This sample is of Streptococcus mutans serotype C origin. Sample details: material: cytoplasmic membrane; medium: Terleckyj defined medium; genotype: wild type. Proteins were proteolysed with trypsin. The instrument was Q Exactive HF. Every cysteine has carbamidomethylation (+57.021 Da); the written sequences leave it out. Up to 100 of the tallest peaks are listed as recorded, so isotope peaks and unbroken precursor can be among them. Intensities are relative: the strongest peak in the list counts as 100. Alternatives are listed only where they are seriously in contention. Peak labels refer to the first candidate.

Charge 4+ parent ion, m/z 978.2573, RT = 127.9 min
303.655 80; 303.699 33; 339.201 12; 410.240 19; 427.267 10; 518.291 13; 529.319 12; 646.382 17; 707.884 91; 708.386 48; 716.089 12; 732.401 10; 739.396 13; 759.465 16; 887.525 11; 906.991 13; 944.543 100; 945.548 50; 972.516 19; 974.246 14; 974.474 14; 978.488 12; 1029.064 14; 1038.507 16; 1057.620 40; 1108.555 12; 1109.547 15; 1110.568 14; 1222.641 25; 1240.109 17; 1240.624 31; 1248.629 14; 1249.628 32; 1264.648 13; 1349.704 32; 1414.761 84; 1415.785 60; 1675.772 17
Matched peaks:
518.291: y4+
646.382: y5+
759.465: y6+
887.525: y7+
944.543: y8+
1057.620: y9+
529.319: y9++
1414.761: y12+
707.884: y12++
906.991: y16++
972.516: y17++
1029.064: y18++
427.267: b4+
1248.629: b24++
410.240: b4-NH3+
739.396: b7-NH3+
1240.109: b24-NH3++
708.386: y12++ isotope
945.548: y8+ isotope
Likeliest peptide: QKAVDTLGEEAAAVFDAHLMVLADPEMIGQIKETIR
Reliability: 0.90
Competing matches: nothing close
Share of listed intensity explained: 57%
Backbone bonds with an ion: 11 of 35
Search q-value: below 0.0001
Source protein: Phosphoenolpyruvate-protein phosphotransferase (ptsI, P45595)
Protein's organism: Streptococcus mutans
Precursor neutral mass: 3909.000 Da